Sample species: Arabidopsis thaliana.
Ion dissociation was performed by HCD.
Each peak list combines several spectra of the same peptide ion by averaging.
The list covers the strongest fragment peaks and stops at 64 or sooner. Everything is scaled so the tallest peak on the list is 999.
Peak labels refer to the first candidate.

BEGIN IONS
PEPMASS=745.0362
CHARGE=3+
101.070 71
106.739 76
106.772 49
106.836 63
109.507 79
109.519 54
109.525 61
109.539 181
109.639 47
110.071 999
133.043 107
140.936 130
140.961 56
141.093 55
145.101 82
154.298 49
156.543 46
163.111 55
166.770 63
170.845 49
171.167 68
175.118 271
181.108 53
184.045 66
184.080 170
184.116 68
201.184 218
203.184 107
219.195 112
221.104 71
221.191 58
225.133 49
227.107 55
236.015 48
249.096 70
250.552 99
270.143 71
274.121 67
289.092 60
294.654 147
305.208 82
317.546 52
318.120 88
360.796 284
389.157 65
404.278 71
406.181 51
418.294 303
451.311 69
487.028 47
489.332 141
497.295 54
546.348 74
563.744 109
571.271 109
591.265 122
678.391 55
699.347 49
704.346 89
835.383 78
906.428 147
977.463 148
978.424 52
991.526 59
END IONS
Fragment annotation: 175.118 is y1 +R | 406.181 is y3 +AC[Carbamidomethyl] | 591.265 is y5 +GQ | 704.346 is y6 +L | 835.383 is y7 +M | 906.428 is y8 +A | 977.463 is y9 +A | 418.294 is b1 +[iTRAQ8plex]-I | 489.332 is b2 +A | 546.348 is b3 +G | 991.526 is b7 | 318.120 is y2-NH3 | 389.157 is y3-NH3 | 274.121 is int. AAM | 289.092 is int. AGC[Carbamidomethyl] | 101.070 is imm. Q | 110.071 is imm. H | 133.043 is imm. C(cam) | 305.208 is tag ion
Leading candidate: [iTRAQ8plex]-IAGC[Carbamidomethyl]LGDQHAAMLGQAC[Carbamidomethyl]R
Certainty: 99%
Lower-ranked matches: n/a
Share of listed intensity explained: 45%
Source protein: Glycerol kinase (GLPK, Q9M8L4)
Taxon: Arabidopsis thaliana
Order not fixed by the main ion series: C4-D7, Q8-H9, G14-Q15, A16-C17